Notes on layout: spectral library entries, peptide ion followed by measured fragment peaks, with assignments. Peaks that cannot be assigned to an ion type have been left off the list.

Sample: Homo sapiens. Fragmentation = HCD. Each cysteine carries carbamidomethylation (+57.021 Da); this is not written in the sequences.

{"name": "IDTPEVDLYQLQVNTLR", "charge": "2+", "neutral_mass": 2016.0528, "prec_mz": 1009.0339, "peak_list": [[227.103,644,"int. PE"],[229.119,161,"b2"],[326.170,152,"int. PEV"],[503.294,274,"y4"],[602.364,566,"y5"],[637.320,192,"b6-H2O"],[730.422,789,"y6"],[843.502,562,"y7"],[844.468,231,"y14++"],[885.965,166,"y15-H2O++"],[971.564,714,"y8"],[1134.643,1000,"y9"],[1247.715,520,"y10"],[1362.748,934,"y11"],[1461.821,281,"y12"]]}
Posterior probability: 99%

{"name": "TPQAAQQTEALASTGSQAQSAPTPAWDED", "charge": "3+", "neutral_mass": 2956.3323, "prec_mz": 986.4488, "peak_list": [[159.091,152,"imm(W)"],[169.097,98,"int. AP"],[171.113,51,"a2"],[199.107,72,"b2"],[245.076,437,"y2-H2O"],[263.086,74,"y2"],[269.122,38,"int. SQA-H2O"],[287.133,40,"int. SQA"],[302.111,64,"int. WD"],[355.174,122,"int. PAW"],[360.102,46,"y3-H2O"],[367.197,111,"int. APTP"],[368.192,50,"int. PQAA"],[378.113,89,"y3"],[398.204,60,"b4"],[431.154,86,"int. WDE"],[470.200,285,"int. PAWD"],[553.273,40,"int. PTPAW"],[564.193,156,"y4"],[597.297,94,"b6"],[599.243,165,"int. PAWDE"],[624.304,50,"int. PQAAQQ"],[668.302,91,"int. PTPAWD"],[714.267,74,"y6-H2O"],[725.353,107,"b7"],[732.280,1000,"y6"],[826.404,68,"b8"],[912.367,58,"y8-H2O"],[930.379,405,"y8"],[937.429,40,"b9-H2O"],[955.437,120,"b9"],[1001.421,132,"y9"],[1008.467,63,"b10-H2O"],[1026.482,288,"b10"],[1121.555,70,"b11-H2O"],[1122.537,66,"b11-NH3"],[1139.562,178,"b11"],[1192.592,102,"b12-H2O"],[1210.599,205,"b12"]]}
Posterior probability: 99%

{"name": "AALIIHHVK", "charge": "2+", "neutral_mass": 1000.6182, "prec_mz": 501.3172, "peak_list": [[110.072,84,"imm(H)"],[115.087,187,"a2"],[129.102,96,"y1-H2O"],[130.086,95,"y1-NH3"],[143.082,236,"b2"],[147.113,147,"y1"],[157.133,56,"int. AL-CO"],[185.128,53,"int. AL"],[199.180,284,"int. LI-CO"],[209.140,68,"int. HV-CO"],[227.175,116,"int. LI"],[228.170,31,"a3"],[237.135,202,"int. HV"],[246.181,121,"y2"],[251.150,60,"int. IH"],[256.165,741,"b3"],[275.125,176,"int. HH"],[298.212,43,"int. ALI"],[317.195,78,"y5++"],[341.254,139,"a4"],[364.234,73,"int. IIH"],[365.231,50,"y3-H2O"],[369.249,200,"b4"],[373.737,181,"y6++"],[374.193,81,"int. HHV"],[383.240,499,"y3"],[388.209,196,"int. IHH"],[430.279,406,"y7++"],[465.797,146,"y8++"],[477.318,35,"int. LIIH"],[482.336,29,"b5"],[487.278,129,"int. IHHV"],[492.315,22,"prec-H2O++"],[520.299,546,"y4"],[591.396,26,"a6"],[619.392,73,"b6"],[633.383,1000,"y5"],[728.454,58,"a7"],[746.466,667,"y6"],[756.451,120,"b7"],[855.517,81,"b8"],[859.550,269,"y7"],[930.591,28,"y8"]]}
Posterior probability: 99%

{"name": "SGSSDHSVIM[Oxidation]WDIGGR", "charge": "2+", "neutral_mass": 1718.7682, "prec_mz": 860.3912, "peak_list": [[110.072,82,"imm(H)"],[158.092,15,"y1-NH3"],[159.092,39,"imm(W)"],[175.119,83,"y1"],[225.098,45,"int. HS"],[272.134,37,"y3-NH3"],[289.161,154,"y3"],[301.113,17,"b4-H2O"],[402.246,568,"y4"],[434.149,30,"b5"],[517.274,115,"y5"],[543.215,179,"a6"],[553.197,73,"b6-H2O"],[571.211,281,"b6"],[611.820,65,"y11-CH4SO++"],[630.248,32,"a7"],[634.814,16,"y11-H2O++"],[640.231,105,"b7-H2O"],[643.819,153,"y11++"],[658.241,220,"b7"],[701.339,27,"y12++"],[701.834,31,"y12++ iso1"],[703.351,159,"y6"],[729.316,63,"a8"],[739.301,183,"b8-H2O"],[757.308,219,"b8"],[786.387,211,"y7-CH4SO"],[828.391,870,"prec-CH4SO++"],[828.892,1000,"prec-CH4SO++ iso1"],[842.395,79,"a9"],[850.387,168,"y7"],[851.385,374,"prec-H2O++"],[870.396,186,"b9"],[899.470,246,"y8-CH4SO"],[953.435,30,"b10-CH4SO"],[963.472,216,"y8"],[998.542,114,"y9-CH4SO"],[1017.431,59,"b10"],[1062.543,105,"y9"],[1085.572,221,"y10-CH4SO"],[1149.572,215,"y10"],[1203.512,17,"b11"],[1204.511,17,"b11 iso1"],[1222.625,46,"y11-CH4SO"],[1254.541,50,"b12-CH4SO"],[1318.537,97,"b12"],[1431.607,17,"b13"]]}
Posterior probability: 99%